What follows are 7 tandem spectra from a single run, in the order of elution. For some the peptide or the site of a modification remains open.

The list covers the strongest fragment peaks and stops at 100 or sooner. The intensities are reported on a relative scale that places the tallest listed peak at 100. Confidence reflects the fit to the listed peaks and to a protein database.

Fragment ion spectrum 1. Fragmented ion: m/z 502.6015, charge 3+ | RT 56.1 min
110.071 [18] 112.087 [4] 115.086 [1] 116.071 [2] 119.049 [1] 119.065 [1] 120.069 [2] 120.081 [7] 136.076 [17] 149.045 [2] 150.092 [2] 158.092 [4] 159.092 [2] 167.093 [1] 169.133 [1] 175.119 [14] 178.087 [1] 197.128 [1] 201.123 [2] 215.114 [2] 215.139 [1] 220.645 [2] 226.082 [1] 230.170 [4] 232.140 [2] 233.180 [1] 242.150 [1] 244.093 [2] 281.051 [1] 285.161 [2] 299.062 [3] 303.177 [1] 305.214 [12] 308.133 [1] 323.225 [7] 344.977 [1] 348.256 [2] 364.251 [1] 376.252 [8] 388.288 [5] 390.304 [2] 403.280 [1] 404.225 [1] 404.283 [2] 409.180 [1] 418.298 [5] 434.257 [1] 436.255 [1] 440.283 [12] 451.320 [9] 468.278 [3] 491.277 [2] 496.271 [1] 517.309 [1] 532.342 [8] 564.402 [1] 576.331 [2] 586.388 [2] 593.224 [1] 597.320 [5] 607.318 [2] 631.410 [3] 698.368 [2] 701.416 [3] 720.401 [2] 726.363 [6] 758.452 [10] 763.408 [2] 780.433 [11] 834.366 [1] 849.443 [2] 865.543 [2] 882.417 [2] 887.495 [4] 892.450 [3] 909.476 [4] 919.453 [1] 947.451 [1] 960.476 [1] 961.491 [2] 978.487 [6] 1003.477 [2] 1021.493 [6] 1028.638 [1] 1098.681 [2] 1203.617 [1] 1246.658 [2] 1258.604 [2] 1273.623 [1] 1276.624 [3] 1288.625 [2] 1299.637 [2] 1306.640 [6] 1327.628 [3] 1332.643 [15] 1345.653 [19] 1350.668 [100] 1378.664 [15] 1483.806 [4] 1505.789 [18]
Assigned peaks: [(175.119, "y1+"), (232.140, "y2+"), (303.177, "y3+"), (404.225, "y4+"), (517.309, "y5+"), (758.452, "y7+"), (909.476, "y8+"), (468.278, "b1+"), (597.320, "b2+"), (1203.617, "b7+"), (158.092, "y1-NH3+"), (215.114, "y2-NH3+"), (892.450, "y8-NH3+"), (1021.493, "y9-NH3+"), (440.283, "a1+"), (1505.789, "prec+"), (112.087, "imm. R-NH3"), (136.076, "imm. Y"), (305.214, "cleaved tag")]
Rank 1: [+304.2071]-YEELQITAGR with a sodium ion in place of a proton (+21.982 Da); the site is not settled
P(correct): 0.75

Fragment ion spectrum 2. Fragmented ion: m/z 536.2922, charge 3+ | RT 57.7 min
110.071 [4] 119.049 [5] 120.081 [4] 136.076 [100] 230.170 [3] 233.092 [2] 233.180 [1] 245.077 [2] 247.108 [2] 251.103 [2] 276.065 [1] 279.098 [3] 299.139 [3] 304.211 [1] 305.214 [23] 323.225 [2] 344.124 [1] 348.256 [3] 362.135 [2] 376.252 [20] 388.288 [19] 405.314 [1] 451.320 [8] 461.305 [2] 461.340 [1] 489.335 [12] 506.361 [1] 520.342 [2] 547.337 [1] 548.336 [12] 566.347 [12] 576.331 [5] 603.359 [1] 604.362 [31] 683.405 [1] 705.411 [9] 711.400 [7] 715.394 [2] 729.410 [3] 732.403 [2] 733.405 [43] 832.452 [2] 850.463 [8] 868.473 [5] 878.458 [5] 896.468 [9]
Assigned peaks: [(451.320, "y1+"), (548.336, "y2+"), (711.400, "y3+"), (376.252, "b1+"), (489.335, "b2+"), (604.362, "b3+"), (733.405, "b4+"), (896.468, "b5+"), (715.394, "b4-H2O+"), (878.458, "b5-H2O+"), (348.256, "a1+"), (461.340, "a2+"), (705.411, "a4+"), (868.473, "a5+"), (245.077, "int DE"), (136.076, "imm. Y"), (305.214, "cleaved tag")]
Rank 1: [+304.2071]-ALDEYYD[-18.0106]K[+304.2071]
P(correct): 0.55
Next best: [+304.2071]-ALDE[-18.0106]YYDK[+304.2071] (0.10)

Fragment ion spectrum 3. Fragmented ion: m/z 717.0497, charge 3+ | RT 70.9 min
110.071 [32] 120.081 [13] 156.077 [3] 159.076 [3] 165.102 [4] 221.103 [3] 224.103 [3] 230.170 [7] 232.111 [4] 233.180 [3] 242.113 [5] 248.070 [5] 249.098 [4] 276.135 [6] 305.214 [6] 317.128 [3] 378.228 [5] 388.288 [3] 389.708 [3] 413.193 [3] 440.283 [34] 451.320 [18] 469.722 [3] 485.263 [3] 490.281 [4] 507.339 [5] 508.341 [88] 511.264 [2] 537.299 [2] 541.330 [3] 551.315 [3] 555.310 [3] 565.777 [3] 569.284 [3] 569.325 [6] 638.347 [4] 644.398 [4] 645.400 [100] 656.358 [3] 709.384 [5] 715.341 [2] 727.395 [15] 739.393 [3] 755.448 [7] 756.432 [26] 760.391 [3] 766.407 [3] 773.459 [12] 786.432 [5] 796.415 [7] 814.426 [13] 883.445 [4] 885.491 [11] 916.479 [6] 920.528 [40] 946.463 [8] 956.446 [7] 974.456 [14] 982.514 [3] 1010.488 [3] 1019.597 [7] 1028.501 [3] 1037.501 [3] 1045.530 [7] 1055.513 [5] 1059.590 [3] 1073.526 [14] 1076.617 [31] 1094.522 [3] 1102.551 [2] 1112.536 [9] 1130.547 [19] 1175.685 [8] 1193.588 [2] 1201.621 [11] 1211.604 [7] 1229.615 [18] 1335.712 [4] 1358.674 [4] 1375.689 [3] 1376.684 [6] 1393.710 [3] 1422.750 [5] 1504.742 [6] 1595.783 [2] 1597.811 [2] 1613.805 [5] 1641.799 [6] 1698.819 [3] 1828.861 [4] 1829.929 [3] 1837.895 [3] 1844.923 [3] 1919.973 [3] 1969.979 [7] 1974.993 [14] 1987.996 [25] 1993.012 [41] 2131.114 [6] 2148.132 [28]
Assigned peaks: [(451.320, "y1+"), (508.341, "y2+"), (645.400, "y3+"), (773.459, "y4+"), (920.528, "y5+"), (1019.597, "y6+"), (1076.617, "y7+"), (1175.685, "y8+"), (1335.712, "y9+"), (1422.750, "y10+"), (727.395, "b4+"), (814.426, "b5+"), (974.456, "b6+"), (1073.526, "b7+"), (1130.547, "b8+"), (1229.615, "b9+"), (1376.684, "b10+"), (1504.742, "b11+"), (1641.799, "b12+"), (1698.819, "b13+"), (755.448, "y4-H2O+"), (756.432, "y4-NH3+"), (1059.590, "y7-NH3+"), (709.384, "b4-H2O+"), (796.415, "b5-H2O+"), (956.446, "b6-H2O+"), (1055.513, "b7-H2O+"), (1112.536, "b8-H2O+"), (1211.604, "b9-H2O+"), (1358.674, "b10-H2O+"), (786.432, "a5+"), (946.463, "a6+"), (1045.530, "a7+"), (1102.551, "a8+"), (1201.621, "a9+"), (1613.805, "a12+"), (248.070, "int SC[+57.0215]"), (276.135, "int FQ"), (317.128, "int C[+57.0215]VG"), (413.193, "int FQH"), (110.071, "imm. H"), (120.081, "imm. F"), (305.214, "cleaved tag")]
Rank 1: [+304.2071]-GTTYSC[+57.0215]VGVFQHGK[+304.2071]
P(correct): 0.99
PTMs: a TMTpro tag on the N-terminus, carbamidomethylation on C6 and a TMTpro tag on K14

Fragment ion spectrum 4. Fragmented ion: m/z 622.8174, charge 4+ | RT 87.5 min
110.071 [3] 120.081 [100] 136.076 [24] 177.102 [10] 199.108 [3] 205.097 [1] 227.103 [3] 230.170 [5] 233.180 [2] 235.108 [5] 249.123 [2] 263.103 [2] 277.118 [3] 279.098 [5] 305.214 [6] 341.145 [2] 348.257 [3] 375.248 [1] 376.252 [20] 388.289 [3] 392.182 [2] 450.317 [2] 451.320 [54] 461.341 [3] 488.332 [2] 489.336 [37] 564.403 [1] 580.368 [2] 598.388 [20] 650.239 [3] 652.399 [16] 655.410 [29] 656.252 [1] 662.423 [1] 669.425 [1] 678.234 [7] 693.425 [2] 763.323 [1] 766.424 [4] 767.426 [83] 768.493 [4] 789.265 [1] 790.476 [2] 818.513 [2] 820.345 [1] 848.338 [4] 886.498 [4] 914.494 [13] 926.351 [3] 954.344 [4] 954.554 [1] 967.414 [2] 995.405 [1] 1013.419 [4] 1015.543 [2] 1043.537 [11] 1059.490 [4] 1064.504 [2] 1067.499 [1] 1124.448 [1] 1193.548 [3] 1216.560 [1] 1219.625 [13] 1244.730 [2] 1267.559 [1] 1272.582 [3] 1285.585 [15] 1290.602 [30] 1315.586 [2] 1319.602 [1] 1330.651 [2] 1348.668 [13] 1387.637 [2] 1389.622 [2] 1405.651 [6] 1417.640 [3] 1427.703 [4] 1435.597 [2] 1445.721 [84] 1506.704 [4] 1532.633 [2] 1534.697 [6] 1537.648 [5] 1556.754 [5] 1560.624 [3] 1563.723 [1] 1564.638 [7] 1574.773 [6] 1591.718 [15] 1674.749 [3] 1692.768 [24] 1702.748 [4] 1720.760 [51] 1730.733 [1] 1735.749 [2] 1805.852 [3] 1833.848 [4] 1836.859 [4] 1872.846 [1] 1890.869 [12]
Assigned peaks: [(451.320, "y1+"), (598.388, "y2+"), (655.410, "y3+"), (768.493, "y4+"), (954.554, "y6+"), (1219.625, "y8+"), (1348.668, "y9+"), (1445.721, "y10+"), (1574.773, "y11+"), (1836.859, "y13+"), (376.252, "b1+"), (489.336, "b2+"), (652.399, "b3+"), (767.426, "b4+"), (914.494, "b5+"), (1043.537, "b6+"), (1534.697, "b10+"), (1591.718, "b11+"), (1720.760, "b12+"), (1833.848, "b13+"), (1890.869, "b14+"), (1330.651, "y9-H2O+"), (1427.703, "y10-H2O+"), (1556.754, "y11-H2O+"), (1702.748, "b12-H2O+"), (1872.846, "b14-H2O+"), (348.257, "a1+"), (461.341, "a2+"), (886.498, "a5+"), (1015.543, "a6+"), (1506.704, "a10+"), (1563.723, "a11+"), (1692.768, "a12+"), (1805.852, "a13+"), (177.102, "int GF-CO"), (199.108, "int EP-CO"), (205.097, "int GF"), (227.103, "int EP"), (235.108, "int DF-CO"), (249.123, "int FE-CO"), (263.103, "int DF"), (277.118, "int FE"), (279.098, "int YD"), (341.145, "int PEN"), (392.182, "int LYD"), (678.234, "int PENE[+21.9819]GE"), (120.081, "imm. F"), (136.076, "imm. Y"), (305.214, "cleaved tag")]
Rank 1: [+304.2071]-ALYDFEPENEGELGFK[+304.2071] + a sodium ion in place of a proton (+21.982 Da) (site open)
P(correct): 0.90

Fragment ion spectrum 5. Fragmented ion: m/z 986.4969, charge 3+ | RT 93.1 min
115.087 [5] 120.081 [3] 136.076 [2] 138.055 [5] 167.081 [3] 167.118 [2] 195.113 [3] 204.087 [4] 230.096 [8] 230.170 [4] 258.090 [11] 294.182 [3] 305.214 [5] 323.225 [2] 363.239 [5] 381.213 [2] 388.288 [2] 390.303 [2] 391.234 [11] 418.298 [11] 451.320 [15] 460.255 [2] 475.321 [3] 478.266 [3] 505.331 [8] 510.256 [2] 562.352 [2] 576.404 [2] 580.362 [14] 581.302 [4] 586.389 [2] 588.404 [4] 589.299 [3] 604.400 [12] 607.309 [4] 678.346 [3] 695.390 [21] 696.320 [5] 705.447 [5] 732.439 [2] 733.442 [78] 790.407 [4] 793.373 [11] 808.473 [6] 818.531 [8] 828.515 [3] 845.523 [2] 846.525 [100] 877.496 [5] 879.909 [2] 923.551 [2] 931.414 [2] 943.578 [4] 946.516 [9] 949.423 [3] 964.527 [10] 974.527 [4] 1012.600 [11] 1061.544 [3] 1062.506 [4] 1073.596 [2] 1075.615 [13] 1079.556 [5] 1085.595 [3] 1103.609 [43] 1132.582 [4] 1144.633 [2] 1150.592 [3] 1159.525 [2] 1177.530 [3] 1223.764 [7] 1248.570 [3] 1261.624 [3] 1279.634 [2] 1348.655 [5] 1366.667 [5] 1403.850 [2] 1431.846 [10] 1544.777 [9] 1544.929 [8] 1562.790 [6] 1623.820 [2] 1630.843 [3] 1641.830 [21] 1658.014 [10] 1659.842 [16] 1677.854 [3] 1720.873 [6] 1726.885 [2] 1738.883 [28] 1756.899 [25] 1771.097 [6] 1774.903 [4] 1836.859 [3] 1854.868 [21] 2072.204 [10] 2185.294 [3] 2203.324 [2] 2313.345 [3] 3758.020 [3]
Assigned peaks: [(451.320, "y1+"), (580.362, "y2+"), (695.390, "y3+"), (808.473, "y4+"), (1062.506, "y6+"), (1177.530, "y7+"), (1248.570, "y8+"), (1854.868, "y14+"), (418.298, "b1+"), (505.331, "b2+"), (604.400, "b3+"), (733.442, "b4+"), (846.525, "b5+"), (943.578, "b6+"), (1103.609, "b7+"), (562.352, "y2-H2O+"), (877.496, "y5-H3PO4+"), (964.527, "y6-H3PO4+"), (1079.556, "y7-H3PO4+"), (1159.525, "y7-H2O+"), (1150.592, "y8-H3PO4+"), (1279.634, "y9-H3PO4+"), (1366.667, "y10-H3PO4+"), (1562.790, "y12-H3PO4+"), (1659.842, "y13-H3PO4+"), (1756.899, "y14-H3PO4+"), (1836.859, "y14-H2O+"), (586.389, "b3-H2O+"), (828.515, "b5-H2O+"), (1085.595, "b7-H2O+"), (390.303, "a1+"), (576.404, "a3+"), (705.447, "a4+"), (818.531, "a5+"), (1075.615, "a7+"), (167.118, "int PP-CO"), (195.113, "int PP"), (230.096, "int PC[+57.0215]-CO"), (258.090, "int PC[+57.0215]"), (294.182, "int PPV"), (381.213, "int PPVS"), (391.234, "int PPPV"), (478.266, "int PPPVS"), (510.256, "int PPVSE"), (607.309, "int PPPVSE"), (305.214, "cleaved tag")]
Rank 1: [+304.2071]-LSVEIPC[+57.0215]PPPVSEADSS[+79.9663]IDEK[+304.2071]
P(correct): 0.90
Next best: [+304.2071]-LSVEIPC[+57.0215]PPPVSEADS[+79.9663]SIDEK[+304.2071] (0.10)
PTMs: a TMTpro tag on the N-terminus, carbamidomethylation on C7, phosphorylation on S17 and a TMTpro tag on K21

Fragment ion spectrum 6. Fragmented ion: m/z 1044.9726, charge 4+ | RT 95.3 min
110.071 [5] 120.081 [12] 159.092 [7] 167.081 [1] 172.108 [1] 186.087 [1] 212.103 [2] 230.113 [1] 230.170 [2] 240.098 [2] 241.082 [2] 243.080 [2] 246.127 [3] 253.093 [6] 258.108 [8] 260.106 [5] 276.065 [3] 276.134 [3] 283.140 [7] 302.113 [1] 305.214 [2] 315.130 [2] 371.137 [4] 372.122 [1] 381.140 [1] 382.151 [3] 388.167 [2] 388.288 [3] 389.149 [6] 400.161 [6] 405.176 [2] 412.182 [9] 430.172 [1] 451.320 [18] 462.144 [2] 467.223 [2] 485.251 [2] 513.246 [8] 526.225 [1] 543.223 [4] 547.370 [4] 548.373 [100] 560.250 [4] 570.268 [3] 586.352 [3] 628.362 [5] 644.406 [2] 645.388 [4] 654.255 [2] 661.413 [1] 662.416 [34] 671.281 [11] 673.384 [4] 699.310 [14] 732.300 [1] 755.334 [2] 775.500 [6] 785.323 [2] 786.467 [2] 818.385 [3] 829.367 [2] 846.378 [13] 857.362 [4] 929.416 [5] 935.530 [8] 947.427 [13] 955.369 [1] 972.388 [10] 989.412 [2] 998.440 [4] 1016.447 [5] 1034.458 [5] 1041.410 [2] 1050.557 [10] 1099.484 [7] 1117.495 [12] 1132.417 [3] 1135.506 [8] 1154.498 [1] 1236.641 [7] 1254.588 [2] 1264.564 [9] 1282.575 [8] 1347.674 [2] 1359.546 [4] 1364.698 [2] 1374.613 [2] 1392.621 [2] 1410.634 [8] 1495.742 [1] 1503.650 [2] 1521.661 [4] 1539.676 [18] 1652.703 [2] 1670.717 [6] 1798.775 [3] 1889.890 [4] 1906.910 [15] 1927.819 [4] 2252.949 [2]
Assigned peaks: [(451.320, "y1+"), (548.373, "y2+"), (662.416, "y3+"), (775.500, "y4+"), (935.530, "y5+"), (1050.557, "y6+"), (1236.641, "y7+"), (1364.698, "y8+"), (1495.742, "y9+"), (1906.910, "y13+"), (253.093, "b2+"), (400.161, "b3+"), (513.246, "b4+"), (570.268, "b5+"), (699.310, "b6+"), (846.378, "b7+"), (947.427, "b8+"), (1034.458, "b9+"), (1135.506, "b10+"), (1282.575, "b11+"), (1410.634, "b12+"), (1539.676, "b13+"), (1670.717, "b14+"), (1798.775, "b15+"), (1927.819, "b16+"), (644.406, "y3-H2O+"), (645.388, "y3-NH3+"), (1347.674, "y8-NH3+"), (1889.890, "y13-NH3+"), (382.151, "b3-H2O+"), (929.416, "b8-H2O+"), (1016.447, "b9-H2O+"), (1117.495, "b10-H2O+"), (1264.564, "b11-H2O+"), (1392.621, "b12-H2O+"), (1652.703, "b14-H2O+"), (2252.949, "b20-H2O+"), (485.251, "a4+"), (818.385, "a7+"), (1254.588, "a11+"), (186.087, "int AN"), (212.103, "int NP"), (230.113, "int GTA"), (240.098, "int QE-H2O"), (258.108, "int QE"), (260.106, "int MQ"), (276.065, "int DC[+57.0215]"), (276.134, "int FQ"), (283.140, "int ANP"), (302.113, "int WD"), (315.130, "int QEG"), (371.137, "int QEM-H2O"), (388.167, "int C[+57.0215]IN"), (389.149, "int QEM"), (405.176, "int FQE"), (412.182, "int PGQE"), (430.172, "int QWD"), (462.144, "int WDC[+57.0215]"), (543.223, "int PGQEM"), (671.281, "int PGQEMQ"), (110.071, "imm. H"), (120.081, "imm. F"), (159.092, "imm. W"), (305.214, "cleaved tag")]
Rank 1: HDFIGEFTSTFQEMQEGTANPGQEMQWDC[+57.0215]INPK[+304.2071]
P(correct): 0.99
PTMs: carbamidomethylation on C29 and a TMTpro tag on K33

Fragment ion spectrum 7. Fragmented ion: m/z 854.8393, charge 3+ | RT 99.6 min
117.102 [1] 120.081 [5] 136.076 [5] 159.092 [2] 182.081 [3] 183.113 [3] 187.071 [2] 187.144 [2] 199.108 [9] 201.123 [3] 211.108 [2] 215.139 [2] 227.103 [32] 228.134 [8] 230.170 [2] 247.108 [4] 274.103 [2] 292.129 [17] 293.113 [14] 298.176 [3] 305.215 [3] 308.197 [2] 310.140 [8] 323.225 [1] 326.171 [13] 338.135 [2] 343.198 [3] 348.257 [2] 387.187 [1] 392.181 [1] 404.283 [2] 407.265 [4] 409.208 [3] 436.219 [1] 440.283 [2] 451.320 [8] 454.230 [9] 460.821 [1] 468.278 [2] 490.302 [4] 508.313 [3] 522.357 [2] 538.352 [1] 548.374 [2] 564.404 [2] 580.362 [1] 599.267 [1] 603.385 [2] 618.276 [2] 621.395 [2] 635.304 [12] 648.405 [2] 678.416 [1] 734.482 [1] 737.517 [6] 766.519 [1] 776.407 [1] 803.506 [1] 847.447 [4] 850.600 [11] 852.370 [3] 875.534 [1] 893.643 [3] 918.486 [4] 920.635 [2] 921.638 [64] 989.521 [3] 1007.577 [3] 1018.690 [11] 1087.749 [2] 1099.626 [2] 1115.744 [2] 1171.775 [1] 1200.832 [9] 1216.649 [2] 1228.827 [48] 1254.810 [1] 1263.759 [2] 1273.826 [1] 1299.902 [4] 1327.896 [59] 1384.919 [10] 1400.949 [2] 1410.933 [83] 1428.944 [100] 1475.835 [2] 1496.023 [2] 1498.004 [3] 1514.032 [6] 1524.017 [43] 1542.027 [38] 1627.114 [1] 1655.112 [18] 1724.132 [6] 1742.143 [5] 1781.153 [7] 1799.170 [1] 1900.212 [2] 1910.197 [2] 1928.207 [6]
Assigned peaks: [(182.081, "y1+"), (310.140, "y2+"), (409.208, "y3+"), (635.304, "y5+"), (737.517, "b1+"), (850.600, "b2+"), (921.638, "b3+"), (1018.690, "b4+"), (1115.744, "b5+"), (1228.827, "b6+"), (1327.896, "b7+"), (1428.944, "b8+"), (1542.027, "b9+"), (1655.112, "b10+"), (1742.143, "b11+"), (1799.170, "b12+"), (1928.207, "b13+"), (292.129, "y2-H2O+"), (293.113, "y2-NH3+"), (392.181, "y3-NH3+"), (618.276, "y5-NH3+"), (1410.933, "b8-H2O+"), (1524.017, "b9-H2O+"), (1724.132, "b11-H2O+"), (1781.153, "b12-H2O+"), (1910.197, "b13-H2O+"), (893.643, "a3+"), (1087.749, "a5+"), (1200.832, "a6+"), (1299.902, "a7+"), (1400.949, "a8+"), (1514.032, "a9+"), (1627.114, "a10+"), (1900.212, "a13+"), (183.113, "int VT-H2O"), (187.071, "int GE"), (187.144, "int TL-CO"), (199.108, "int EP-CO"), (201.123, "int VT"), (215.139, "int TL"), (227.103, "int EP"), (228.134, "int VQ"), (274.103, "int SGE"), (308.197, "int PPL"), (326.171, "int PEV"), (387.187, "int LSGE"), (407.265, "int PPLV"), (454.230, "int PEVQ"), (508.313, "int PPLVT"), (621.395, "int PPLVTL"), (136.076, "imm. Y"), (305.215, "cleaved tag")]
Rank 1: [+304.2071]-K[+304.2071]LAPPLVTLLSGEPEVQY
P(correct): 0.99
PTMs: a TMTpro tag on the N-terminus and a TMTpro tag on K1

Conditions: The sample under study is from Rattus norvegicus. Recorded for this sample: material: hippocampus; time: young adult (8 weeks old at start); tmt mix: ethanol gavage and water gavage rats; fraction: 19. Protease: trypsin. Instrument of acquisition: Q Exactive HF.